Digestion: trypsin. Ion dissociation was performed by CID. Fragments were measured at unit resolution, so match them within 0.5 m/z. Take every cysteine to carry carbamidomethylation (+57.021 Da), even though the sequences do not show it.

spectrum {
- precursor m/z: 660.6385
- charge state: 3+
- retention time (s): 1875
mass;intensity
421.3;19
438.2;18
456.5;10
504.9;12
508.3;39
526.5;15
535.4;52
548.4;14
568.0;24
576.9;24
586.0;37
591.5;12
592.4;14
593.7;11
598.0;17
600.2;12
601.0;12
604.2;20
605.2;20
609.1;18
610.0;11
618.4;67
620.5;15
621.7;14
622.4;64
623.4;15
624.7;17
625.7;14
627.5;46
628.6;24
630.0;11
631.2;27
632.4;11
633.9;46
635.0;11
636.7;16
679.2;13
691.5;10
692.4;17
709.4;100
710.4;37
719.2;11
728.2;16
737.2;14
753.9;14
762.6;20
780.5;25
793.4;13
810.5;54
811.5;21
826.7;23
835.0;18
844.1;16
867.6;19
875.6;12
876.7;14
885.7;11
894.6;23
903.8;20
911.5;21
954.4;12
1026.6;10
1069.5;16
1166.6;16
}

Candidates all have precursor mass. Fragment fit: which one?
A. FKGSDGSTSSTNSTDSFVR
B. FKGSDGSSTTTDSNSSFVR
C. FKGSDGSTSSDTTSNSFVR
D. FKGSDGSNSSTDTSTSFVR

Answer: C, FKGSDGSTSSDTTSNSFVR. b and y ions with a match: 15 for A, 14 for B, 20 for C and 11 for D.

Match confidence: confident, 99%
Explained peaks:
ion	m/z
y_3	421.3
y_8^2+	456.5
y_4	508.3
b_11-H2O^2+	526.5
b_5 or b_11^2+	535.4
b_12^2+	586.0
b_6	592.4
y_11^2+	601.0
y_5	622.4
y_5 M+1	623.4
b_13-H2O^2+	627.5
y_6-H2O	691.5
y_6-NH3	692.4
y_6	709.4
y_6 M+1	710.4
b_8 or b_16^2+	780.5
y_7-NH3	793.4
y_7	810.5
y_7 M+1	811.5
y_8	911.5
y_9	1026.6
b_11	1069.5